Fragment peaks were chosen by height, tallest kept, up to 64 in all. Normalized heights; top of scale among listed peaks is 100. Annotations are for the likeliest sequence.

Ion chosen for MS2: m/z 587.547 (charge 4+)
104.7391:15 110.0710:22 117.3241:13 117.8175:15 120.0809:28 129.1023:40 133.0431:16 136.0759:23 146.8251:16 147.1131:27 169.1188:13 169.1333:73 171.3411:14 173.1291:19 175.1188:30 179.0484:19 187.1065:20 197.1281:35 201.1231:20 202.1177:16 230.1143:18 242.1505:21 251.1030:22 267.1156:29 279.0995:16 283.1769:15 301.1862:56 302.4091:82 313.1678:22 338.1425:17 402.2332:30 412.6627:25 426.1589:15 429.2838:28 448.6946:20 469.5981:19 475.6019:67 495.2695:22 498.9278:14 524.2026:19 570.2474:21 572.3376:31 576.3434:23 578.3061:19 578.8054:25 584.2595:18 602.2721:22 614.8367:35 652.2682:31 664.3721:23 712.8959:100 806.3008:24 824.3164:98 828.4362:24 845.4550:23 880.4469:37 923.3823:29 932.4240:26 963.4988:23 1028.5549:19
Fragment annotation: {"110.07": "imm. H", "120.08": "imm. F", "129.10": "y1-H2O", "147.11": "y1", "283.18": "int(PGK)", "338.14": "b3", "412.66": "b8^2", "429.28": "y4", "475.60": "y13^3", "524.20": "b5", "576.34": "y5", "602.27": "b12-NH3^2", "614.84": "y11^2", "652.27": "b6", "664.37": "y12^2", "712.90": "y13^2", "806.30": "b8-H2O", "824.32": "b8", "828.44": "y7", "923.38": "b9", "1028.55": "y9"}
Match: EAHDAQGDVPVTVTVHDFPGKK (99%)
Formula: C103H159N29O34; Matched intensity: 43%; Protein match: Complement C3 (C3, P01024); Protein positions: 45-66; Observed mass: 2346.159 Da; Peptide ends: one end was not made by the enzyme; Stretches of unproven order: E1-H3, D4-A5, G7-D8, T12-V13, T14-V15, H16-D17, P19-K21

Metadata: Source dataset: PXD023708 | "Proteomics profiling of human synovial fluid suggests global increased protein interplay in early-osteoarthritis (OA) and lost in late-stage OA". This one is from Homo sapiens. The sample: material: synovial fluid; clinical group: knee osteoarthritis. Digestion enzyme: trypsin. Instrument: Q Exactive HF-X (fragmentation by HCD).